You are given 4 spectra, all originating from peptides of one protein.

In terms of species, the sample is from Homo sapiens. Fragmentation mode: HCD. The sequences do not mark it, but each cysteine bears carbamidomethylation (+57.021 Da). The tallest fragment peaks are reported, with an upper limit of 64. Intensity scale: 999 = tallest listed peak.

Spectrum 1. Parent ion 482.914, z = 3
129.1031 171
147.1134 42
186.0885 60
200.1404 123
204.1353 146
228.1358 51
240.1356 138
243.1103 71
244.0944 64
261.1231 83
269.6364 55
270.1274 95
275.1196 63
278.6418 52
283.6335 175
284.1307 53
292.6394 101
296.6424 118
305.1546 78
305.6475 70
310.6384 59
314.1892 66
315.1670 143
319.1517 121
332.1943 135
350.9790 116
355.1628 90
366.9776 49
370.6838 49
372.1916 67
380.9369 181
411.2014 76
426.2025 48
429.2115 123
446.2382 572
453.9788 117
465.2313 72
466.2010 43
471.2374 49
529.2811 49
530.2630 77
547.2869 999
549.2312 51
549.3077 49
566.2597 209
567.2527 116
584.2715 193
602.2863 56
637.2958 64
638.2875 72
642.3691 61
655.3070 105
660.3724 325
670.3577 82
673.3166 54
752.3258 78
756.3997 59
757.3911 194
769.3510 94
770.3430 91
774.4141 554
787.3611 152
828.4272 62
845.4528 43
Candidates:
  EKDQTANLTNQGK - 99%
Peak assignments: 129.1031 = y1-H2O, 147.1134 = y1, 186.0885 = AN internal, 200.1404 = NL-CO internal, 204.1353 = y2, 228.1358 = NL internal, 240.1356 = b2-H2O, 243.1103 = NQ internal, 244.0944 = DQ internal, 292.6394 = b5-H2O++, 315.1670 = y3-NH3, 332.1943 = y3, 355.1628 = b3-H2O, 372.1916 = KDQ internal, 429.2115 = y4-NH3, 446.2382 = y4, 529.2811 = y5-H2O, 530.2630 = y5-NH3, 547.2869 = y5, 584.2715 = b5-H2O, 602.2863 = b5, 655.3070 = b6-H2O, 660.3724 = y6, 673.3166 = b6, 756.3997 = y7-H2O, 757.3911 = y7-NH3, 769.3510 = b7-H2O, 770.3430 = b7-NH3, 774.4141 = y7, 787.3611 = b7, 828.4272 = y8-NH3, 845.4528 = y8

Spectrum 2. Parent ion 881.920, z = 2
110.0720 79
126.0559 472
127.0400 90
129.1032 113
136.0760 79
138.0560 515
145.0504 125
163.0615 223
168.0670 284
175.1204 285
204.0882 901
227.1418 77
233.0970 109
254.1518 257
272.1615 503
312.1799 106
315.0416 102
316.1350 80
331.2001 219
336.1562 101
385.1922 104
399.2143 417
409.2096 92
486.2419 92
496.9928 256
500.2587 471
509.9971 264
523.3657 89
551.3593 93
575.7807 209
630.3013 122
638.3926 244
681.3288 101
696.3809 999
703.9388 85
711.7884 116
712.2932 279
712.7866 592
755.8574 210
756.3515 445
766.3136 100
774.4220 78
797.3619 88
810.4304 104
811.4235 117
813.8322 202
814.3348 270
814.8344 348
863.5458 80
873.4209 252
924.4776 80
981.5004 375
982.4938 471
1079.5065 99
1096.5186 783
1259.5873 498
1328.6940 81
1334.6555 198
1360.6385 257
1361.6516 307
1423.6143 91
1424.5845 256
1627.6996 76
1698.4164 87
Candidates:
  GLTMTYDGNNPVTSHR - 99%
Peak assignments: 110.0720 = imm. H, 136.0760 = imm. Y, 175.1204 = y1, 254.1518 = b3-H2O, 272.1615 = b3, 312.1799 = y2, 385.1922 = b4-H2O, 399.2143 = y3, 486.2419 = b5-H2O, 500.2587 = y4, 630.3013 = y11++, 696.3809 = y6, 810.4304 = y7, 873.4209 = precursor-NH3++, 924.4776 = y8, 981.5004 = y9, 1079.5065 = y10-NH3, 1096.5186 = y10, 1259.5873 = y11, 1360.6385 = y12, 1361.6516 = y12 isotope

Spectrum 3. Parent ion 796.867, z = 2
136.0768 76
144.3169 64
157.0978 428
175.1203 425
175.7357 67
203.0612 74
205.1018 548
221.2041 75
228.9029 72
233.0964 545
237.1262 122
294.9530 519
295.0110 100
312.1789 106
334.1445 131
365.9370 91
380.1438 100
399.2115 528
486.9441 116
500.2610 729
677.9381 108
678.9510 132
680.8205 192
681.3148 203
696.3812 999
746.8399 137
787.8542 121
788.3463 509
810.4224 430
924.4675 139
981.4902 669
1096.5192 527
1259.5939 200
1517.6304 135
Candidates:
  TMTYDGNNPVTSHR - 99%
Peak assignments: 136.0768 = imm. Y, 175.1203 = y1, 205.1018 = a2, 233.0964 = b2, 312.1789 = y2, 334.1445 = b3, 380.1438 = TYD internal, 399.2115 = y3, 500.2610 = y4, 680.8205 = y12++, 696.3812 = y6, 787.8542 = precursor-H2O++, 788.3463 = precursor-NH3++, 810.4224 = y7, 924.4675 = y8, 981.4902 = y9, 1096.5192 = y10

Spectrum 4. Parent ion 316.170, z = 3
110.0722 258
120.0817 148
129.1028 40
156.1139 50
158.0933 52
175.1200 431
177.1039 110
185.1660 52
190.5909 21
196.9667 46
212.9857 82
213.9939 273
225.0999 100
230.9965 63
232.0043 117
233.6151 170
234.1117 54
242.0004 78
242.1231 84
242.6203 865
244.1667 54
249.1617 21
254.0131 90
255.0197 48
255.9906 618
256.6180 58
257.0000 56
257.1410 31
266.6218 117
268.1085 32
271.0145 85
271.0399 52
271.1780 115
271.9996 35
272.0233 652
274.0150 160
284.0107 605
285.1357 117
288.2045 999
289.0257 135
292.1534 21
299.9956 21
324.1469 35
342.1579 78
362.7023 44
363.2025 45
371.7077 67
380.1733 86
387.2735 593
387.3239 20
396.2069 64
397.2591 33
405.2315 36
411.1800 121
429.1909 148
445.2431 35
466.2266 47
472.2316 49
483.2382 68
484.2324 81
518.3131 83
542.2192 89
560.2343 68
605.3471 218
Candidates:
  GFHSMVIR - 99%
Peak assignments: 110.0722 = imm. H, 120.0817 = imm. F, 158.0933 = y1-NH3, 175.1200 = y1, 177.1039 = a2, 271.1780 = y2-NH3, 288.2045 = y2, 324.1469 = b3-H2O, 342.1579 = b3, 362.7023 = y6-H2O++, 371.7077 = y6++, 387.2735 = y3, 411.1800 = b4-H2O, 429.1909 = b4, 445.2431 = y7++, 518.3131 = y4, 542.2192 = b5-H2O, 560.2343 = b5, 605.3471 = y5

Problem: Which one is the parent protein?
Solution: Solute carrier organic anion transporter family member 1B1 (SLCO1B1, Q9Y6L6).

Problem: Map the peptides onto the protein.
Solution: EKDQTANLTNQGK (304-316), GLTMTYDGNNPVTSHR (437-452), TMTYDGNNPVTSHR (439-452), GFHSMVIR (573-580).

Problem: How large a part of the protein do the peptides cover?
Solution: 5% coverage, from 37 of 691 residues.